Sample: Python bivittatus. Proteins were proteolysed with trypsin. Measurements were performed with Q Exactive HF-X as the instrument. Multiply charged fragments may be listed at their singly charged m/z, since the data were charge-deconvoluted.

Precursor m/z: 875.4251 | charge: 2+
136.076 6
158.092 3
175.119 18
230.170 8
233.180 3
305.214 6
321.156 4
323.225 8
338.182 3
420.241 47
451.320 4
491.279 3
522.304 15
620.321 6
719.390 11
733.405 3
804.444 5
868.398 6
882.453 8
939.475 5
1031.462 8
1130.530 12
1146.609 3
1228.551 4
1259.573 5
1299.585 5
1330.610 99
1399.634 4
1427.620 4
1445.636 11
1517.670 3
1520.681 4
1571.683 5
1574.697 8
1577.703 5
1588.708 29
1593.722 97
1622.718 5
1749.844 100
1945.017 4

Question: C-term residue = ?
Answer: It is arginine (R).

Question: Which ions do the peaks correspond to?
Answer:
ion	m/z
y1	175.119
y2	338.182
y4	522.304
y7	868.398
y8	1031.462
y9	1130.530
y10	1259.573
y11	1330.610
b1	420.241
b2	491.279
b3	620.321
b4	719.390
b5	882.453
b6	939.475
b8	1228.551
b9	1299.585
y1-NH3	158.092
y2-NH3	321.156
prec	1749.844
imm Y	136.076
tag ion	305.214

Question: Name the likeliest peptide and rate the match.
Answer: (tmtpro)-N(deam)AEVYGC(cam)EALYR
Estimated confidence: 0.99

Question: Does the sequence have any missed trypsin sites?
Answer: Zero missed sites.

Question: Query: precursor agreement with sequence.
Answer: The theoretical value, m/z 875.4255, yields a relative error of -0.4 ppm.